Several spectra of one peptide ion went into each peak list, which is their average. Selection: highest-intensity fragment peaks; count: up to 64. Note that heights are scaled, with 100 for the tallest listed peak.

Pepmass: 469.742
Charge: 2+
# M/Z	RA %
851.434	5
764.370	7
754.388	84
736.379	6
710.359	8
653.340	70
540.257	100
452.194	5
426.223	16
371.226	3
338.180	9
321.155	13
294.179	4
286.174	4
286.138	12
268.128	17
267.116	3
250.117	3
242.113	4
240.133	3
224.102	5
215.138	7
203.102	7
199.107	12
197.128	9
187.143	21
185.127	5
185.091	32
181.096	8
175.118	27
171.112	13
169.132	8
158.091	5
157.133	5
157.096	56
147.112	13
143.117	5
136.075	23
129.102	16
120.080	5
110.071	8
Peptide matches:
1) SPTLAMYR 99%
Mods: none
Elemental formula: C41H67N11O12S
Calculated monoisotopic mass: 937.4691 Da
Explained intensity: 85%
Bond coverage: 6 of 7
Protein: Bifunctional aldehyde-alcohol dehydrogenase AdhE (adhE, P0A9Q7)
Location: 338-345
Protein's organism: Escherichia coli
Residues the ladder does not order: A5-M6
Fragment matches:
imm(Y): 136.075
a2+: 157.096
internal LA-CO: 157.133
y1-NH3+: 158.091
internal PT-CO: 171.112
y1+: 175.118
internal PT-H2O: 181.096
b2+: 185.091
internal LA: 185.127
internal TL-CO: 187.143
internal TL-H2O: 197.128
internal PT: 199.107
internal TL: 215.138
b3-H2O+: 268.128
b3+: 286.138
internal TLA: 286.174
y2-NH3+: 321.155
y2+: 338.180
y7++: 426.223
y3-NH3+: 452.194
y4+: 540.257
y5+: 653.340
y6-H2O+: 736.379
y6+: 754.388
y7+: 851.434

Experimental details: Sample origin: Escherichia coli. Which fragmentation method? HCD.